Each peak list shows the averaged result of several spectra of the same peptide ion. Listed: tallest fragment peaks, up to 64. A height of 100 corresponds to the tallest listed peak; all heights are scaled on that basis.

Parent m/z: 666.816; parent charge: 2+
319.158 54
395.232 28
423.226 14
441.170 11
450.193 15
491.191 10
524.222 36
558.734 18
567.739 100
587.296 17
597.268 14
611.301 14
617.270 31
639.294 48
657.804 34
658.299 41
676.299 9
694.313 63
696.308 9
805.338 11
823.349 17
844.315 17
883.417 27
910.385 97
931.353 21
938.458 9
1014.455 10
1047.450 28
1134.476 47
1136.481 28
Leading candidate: VVSHSEPFMN(deam)GK
Assignment confidence: confident, 99%
Not ruled out: -
Modified residues: deamidation on N10; Chemical formula: C58H89N15O19S; Matched intensity: 87%; Residues whose order the peaks leave open: N10-K12
Ions assigned: 567.739: y10++, 910.385: y8, 694.313: y6, 319.158: y3, 639.294: b6, 1134.476: y10, 658.299: parent-NH3++, 524.222: y9++, 657.804: parent-H2O++, 617.270: y11++, 395.232: a4, 1047.450: y9, 883.417: b8, 558.734: y10-H2O++, 823.349: y7, 450.193: y4, 423.226: b4, 611.301: a6, 597.268: y5, 805.338: y7-H2O, 441.170: int(SHSE), 491.191: int(PFMN(deam)), 1014.455: b9

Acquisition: The sample analysed here came from Zea mays. The peptide ions were fragmented by CID.